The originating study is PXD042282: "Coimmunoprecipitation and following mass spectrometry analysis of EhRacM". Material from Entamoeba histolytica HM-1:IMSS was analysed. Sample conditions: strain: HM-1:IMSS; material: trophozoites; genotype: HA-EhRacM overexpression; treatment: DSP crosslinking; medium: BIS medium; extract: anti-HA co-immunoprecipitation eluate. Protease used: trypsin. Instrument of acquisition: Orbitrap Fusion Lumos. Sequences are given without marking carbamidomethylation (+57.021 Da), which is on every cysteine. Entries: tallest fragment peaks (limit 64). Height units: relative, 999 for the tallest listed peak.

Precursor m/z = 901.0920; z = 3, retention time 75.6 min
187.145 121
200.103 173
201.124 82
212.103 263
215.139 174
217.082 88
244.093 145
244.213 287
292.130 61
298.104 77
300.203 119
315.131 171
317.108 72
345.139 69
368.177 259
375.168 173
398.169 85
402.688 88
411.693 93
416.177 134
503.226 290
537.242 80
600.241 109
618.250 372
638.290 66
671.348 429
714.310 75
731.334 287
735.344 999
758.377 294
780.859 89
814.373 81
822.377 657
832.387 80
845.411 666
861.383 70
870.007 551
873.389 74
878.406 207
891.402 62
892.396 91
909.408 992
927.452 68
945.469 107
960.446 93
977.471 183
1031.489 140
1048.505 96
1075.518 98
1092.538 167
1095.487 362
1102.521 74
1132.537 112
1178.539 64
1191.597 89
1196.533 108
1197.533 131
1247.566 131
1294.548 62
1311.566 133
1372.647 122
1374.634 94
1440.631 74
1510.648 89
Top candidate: LTPNYQDLFVAQDTWSSPTTM(ox)NR, probability 0.99
Modified residues: oxidation on M21; Elemental formula: C118H177N31O40S; Calculated mass: 2700.2490 Da; Bonds covered: 13 of 22; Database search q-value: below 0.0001; Source protein: Phospholipase B-like (EHI_114320, C4M8M7); Position in protein: 217-239; Species: Entamoeba histolytica; Precursor neutral mass: 2700.254 Da; Order not fixed by the main ion series: L1-T2, P3-D7, A11-Q12, T20-R23
Ion assignments: a2 (187.15), int(AQ) (200.10), int(PN) (212.10), b2 (215.14), int(DT) (217.08), int(QD) (244.09), int(YQ) (292.13), int(AQD) (315.13), int(QDT) (345.14), y6(2+) (368.18), int(PNY) (375.17), y7-H2O(2+) (402.69), y7(2+) (411.69), int(AQDT) (416.18), int(PNYQ) (503.23), y4 (537.24), int(PNYQD) (618.25), y5 (638.29), y6-CH4SO (671.35), int(PNYQDL) (731.33), y6 (735.34), y7-CH4SO (758.38), b7-H2O (814.37), y7 (822.38), b7 (832.39), y8-CH4SO (845.41), y8-H2O (891.40), y8-NH3 (892.40), y8 (909.41), b8-H2O (927.45), b8 (945.47), y9-CH4SO (1031.49), b9-NH3 (1075.52), b9 (1092.54), y9 (1095.49), y10-CH4SO (1132.54), y10-H2O (1178.54), b10 (1191.60), y10 (1196.53), y10 M+1 (1197.53), y11-CH4SO (1247.57), y11-NH3 (1294.55), y11 (1311.57), y13 (1510.65)